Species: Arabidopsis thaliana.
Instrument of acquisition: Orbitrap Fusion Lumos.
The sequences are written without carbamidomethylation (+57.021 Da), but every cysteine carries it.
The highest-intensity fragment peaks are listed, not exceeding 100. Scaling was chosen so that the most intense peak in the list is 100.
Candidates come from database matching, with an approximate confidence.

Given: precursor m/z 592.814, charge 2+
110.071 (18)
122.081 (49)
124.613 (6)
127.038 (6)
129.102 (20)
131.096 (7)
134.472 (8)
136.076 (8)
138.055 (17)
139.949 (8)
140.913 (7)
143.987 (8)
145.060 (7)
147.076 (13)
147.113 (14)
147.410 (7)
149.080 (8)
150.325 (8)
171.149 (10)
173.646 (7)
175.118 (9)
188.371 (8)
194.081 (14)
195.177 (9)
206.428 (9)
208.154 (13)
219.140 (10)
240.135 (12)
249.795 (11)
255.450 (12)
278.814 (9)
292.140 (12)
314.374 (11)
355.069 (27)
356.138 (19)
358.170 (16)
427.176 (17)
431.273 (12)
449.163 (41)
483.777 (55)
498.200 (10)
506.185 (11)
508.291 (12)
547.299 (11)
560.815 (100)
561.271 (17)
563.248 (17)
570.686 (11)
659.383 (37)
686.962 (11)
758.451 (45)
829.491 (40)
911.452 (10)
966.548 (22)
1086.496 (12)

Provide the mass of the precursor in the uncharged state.
From (m/z − 1.00728) × 2 we get 1183.613 Da.

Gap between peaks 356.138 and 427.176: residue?
The difference is 71.038, which corresponds to alanine (A), residue mass 71.037.

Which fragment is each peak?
{"y1": 147.113, "y3": 431.273, "y5": 659.383, "y6": 758.451, "y7": 829.491, "y8": 966.548, "y8(2+)": 483.777, "b3": 356.138, "b4": 427.176, "y1-18": 129.102, "b3-64": 292.140, "precursor-64(2+)": 560.815, "immonium H": 110.071}

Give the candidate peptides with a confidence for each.
1. AM[+15.9949]HAVIDRQK	0.99

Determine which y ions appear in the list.
y1, y3, y5, y6, y7 and y8.